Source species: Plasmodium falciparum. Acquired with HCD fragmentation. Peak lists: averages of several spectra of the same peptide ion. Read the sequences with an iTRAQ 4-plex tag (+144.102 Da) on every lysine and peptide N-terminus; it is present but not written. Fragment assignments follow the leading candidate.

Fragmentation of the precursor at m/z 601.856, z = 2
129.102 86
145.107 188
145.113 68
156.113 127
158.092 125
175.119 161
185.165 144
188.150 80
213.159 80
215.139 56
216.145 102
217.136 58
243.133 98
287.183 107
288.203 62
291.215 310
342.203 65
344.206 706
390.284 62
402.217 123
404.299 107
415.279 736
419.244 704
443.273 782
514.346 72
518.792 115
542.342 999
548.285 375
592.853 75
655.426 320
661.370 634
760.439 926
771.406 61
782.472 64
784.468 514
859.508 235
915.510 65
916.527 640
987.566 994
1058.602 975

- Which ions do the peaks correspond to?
  175.119 y_1
288.203 y_2
419.244 y_3
548.285 y_4
661.370 y_5
760.439 y_6
859.508 y_7
916.527 y_8
987.566 y_9
216.145 b_1
287.183 b_2
344.206 b_3
443.273 b_4
542.342 b_5
655.426 b_6
784.468 b_7
915.510 b_8
158.092 y_1-17
402.217 y_3-17
188.150 a_1
415.279 a_4
514.346 a_5
592.853 parent-18(2+)
185.165 int(VL-28)
213.159 int(VL)
215.139 int(LE-28)
243.133 int(LE)
342.203 int(VLE)
145.107 tag ion

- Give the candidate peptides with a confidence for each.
  - AAGVVLEMIR, probability 0.99

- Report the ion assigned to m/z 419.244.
  m/z 419.244 is y_3: the last 3 residues (MIR), charge 1+.